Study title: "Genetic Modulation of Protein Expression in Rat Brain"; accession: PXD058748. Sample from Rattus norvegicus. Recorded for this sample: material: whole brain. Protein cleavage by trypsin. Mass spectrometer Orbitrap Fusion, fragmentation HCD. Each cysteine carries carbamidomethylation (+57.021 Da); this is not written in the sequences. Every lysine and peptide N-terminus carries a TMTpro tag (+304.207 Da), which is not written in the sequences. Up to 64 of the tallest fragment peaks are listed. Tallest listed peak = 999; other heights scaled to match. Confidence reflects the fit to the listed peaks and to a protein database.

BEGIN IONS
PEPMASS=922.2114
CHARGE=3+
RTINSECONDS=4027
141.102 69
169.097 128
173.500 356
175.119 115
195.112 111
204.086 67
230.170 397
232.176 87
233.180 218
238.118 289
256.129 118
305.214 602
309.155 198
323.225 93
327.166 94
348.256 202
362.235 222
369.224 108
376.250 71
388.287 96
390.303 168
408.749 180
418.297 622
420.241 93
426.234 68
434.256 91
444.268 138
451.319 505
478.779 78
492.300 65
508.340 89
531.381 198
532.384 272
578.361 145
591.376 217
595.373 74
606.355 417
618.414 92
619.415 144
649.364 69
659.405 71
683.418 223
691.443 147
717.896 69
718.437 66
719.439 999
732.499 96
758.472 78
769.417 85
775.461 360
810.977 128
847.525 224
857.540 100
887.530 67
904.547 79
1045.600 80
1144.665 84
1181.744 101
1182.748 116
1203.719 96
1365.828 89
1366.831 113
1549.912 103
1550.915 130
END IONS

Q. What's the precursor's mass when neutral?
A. 2763.612 Da. Working: subtract the proton mass 1.00728 from the m/z, then multiply by 3.

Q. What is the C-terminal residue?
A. K = lysine.

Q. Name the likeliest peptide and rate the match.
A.
#1 GPFLPASAVAPSPSPSNKK (0.99)

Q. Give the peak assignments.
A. {"int PAS-H2O": 238.118, "int PAS": 256.129, "whole tag": 305.214, "int PASA": 327.166, "b1": 362.235, "int PASAV": 426.234, "y1": 451.319, "a3": 578.361, "y5++": 591.376, "b3": 606.355, "y7++": 683.418, "a4": 691.443, "b4": 719.439, "y9++": 775.461, "y10++": 810.977, "b6": 887.530, "b8": 1045.600, "b9": 1144.665, "y5": 1181.744, "y5 isotope": 1182.748, "y7": 1365.828, "y7 isotope": 1366.831, "y9": 1549.912, "y9 isotope": 1550.915}